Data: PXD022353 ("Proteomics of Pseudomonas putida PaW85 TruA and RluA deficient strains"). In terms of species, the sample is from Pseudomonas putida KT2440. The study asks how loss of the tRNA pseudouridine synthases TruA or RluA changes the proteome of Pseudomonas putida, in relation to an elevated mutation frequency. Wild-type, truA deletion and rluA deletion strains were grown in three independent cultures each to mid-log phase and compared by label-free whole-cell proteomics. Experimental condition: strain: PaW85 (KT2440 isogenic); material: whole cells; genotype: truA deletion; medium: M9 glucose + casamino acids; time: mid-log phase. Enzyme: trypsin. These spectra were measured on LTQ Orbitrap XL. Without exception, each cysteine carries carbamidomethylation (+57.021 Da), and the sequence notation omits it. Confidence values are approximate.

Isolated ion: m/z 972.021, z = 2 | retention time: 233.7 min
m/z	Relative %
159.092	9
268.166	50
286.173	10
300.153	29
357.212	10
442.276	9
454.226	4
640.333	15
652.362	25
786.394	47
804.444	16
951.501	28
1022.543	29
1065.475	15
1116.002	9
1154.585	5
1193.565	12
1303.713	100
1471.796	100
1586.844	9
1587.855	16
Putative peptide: ATLADPAPALAFFQSPLGR (fairly confident, 90%)
Theoretical neutral mass: 1942.0312 Da
Explained intensity: 82%
Bonds covered: 8 of 18
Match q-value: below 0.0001
Stretches of unproven order: A1-L3, P6-A7, P8-L10, F13-S15, P16-R19
Fragment ions: 442.276 is y4, 804.444 is y7, 951.501 is y8, 1022.543 is y9, 1303.713 is y12, 652.362 is y12++, 1471.796 is y14, 1586.844 is y15, 286.173 is b3, 357.212 is b4, 640.333 is b7, 268.166 is b3-H2O, 454.226 is b5-H2O, 300.153 is int LAD, 1587.855 is y15 isotope